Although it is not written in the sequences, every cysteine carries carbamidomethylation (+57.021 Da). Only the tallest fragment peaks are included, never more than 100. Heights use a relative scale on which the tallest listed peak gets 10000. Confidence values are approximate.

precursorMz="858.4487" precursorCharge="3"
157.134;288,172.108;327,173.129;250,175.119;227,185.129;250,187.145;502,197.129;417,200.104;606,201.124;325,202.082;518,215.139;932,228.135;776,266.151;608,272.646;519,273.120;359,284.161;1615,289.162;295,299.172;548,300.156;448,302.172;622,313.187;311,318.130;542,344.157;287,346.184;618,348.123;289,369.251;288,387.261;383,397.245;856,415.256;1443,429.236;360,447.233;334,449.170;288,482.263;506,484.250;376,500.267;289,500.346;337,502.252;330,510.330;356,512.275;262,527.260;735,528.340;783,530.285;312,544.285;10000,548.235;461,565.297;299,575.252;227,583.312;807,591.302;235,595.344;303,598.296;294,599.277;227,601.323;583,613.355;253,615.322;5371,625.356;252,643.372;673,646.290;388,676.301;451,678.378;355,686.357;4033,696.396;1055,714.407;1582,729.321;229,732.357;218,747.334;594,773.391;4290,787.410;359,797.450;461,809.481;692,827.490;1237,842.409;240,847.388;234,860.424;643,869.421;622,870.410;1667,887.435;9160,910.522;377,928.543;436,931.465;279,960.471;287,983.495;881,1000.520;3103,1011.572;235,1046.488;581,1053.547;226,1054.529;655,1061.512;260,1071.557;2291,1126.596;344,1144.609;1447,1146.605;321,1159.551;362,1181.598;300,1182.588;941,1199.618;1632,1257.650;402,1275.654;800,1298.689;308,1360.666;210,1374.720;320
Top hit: ITSLLDALTTDMVQAINSAAPTGGGR
Match probability: 99%
Not ruled out: none in contention
Monoisotopic mass: 2572.3167 Da; Error: +3.0 ppm; Bond coverage: 22 of 25; Protein match: SPARC-related modular calcium-binding protein 1 (SMOC1, Q9H4F8); Species: Homo sapiens; Neutral mass: 2572.324 Da; Residues the ladder does not order: I1-T2, T10-D11
Fragment matches: y6 = 544.285; y10 = 887.435; y7 = 615.322; y9 = 773.391; y8 = 686.357; y11 = 1000.520; y12 = 1071.557; y10-17 = 870.410; y13 = 1199.618; b3-18 = 284.161; b7 = 714.407; b11 = 1144.609; b4 = 415.256; b8 = 827.490; b7-18 = 696.396; y13-17 = 1182.588; b2 = 215.139; y11-17 = 983.495; b4-18 = 397.245; b12 = 1275.654; b5 = 528.340; int VQ = 228.135; y6-17 = 527.260; b8-18 = 809.481; b6 = 643.372; y12-17 = 1054.529; b3 = 302.172; y10-18 = 869.421; y4 = 346.184; int QA = 200.104; int VQA = 299.172; int TTD = 318.130; y6^2+ = 272.646; int NS = 202.082; a2 = 187.145; int LDA = 300.156; b9 = 928.543; b2-18 = 197.129; b12-18 = 1257.650; a4 = 387.261; b9-18 = 910.522; int SLLD = 429.236; int NSA = 273.120; b5-18 = 510.330; b11-18 = 1126.596; a5 = 500.346; y5 = 447.233; int QA-28 = 172.108; int SL = 201.124; b13 = 1374.720; int QAI = 313.187; y14 = 1298.689; y13-18 = 1181.598; y3 = 289.162; y7-17 = 598.296; int TDM = 348.123; int TTDM = 449.170; int AL-28 = 157.134; int NSAA = 344.157; b6-18 = 625.356; int AL = 185.129; int SL-28 = 173.129; y13-18^2+ = 591.302; b10-18 = 1011.572; y1 = 175.119; y12-18 = 1053.547

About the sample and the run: Species sampled: Homo sapiens. Fragmentation method: HCD.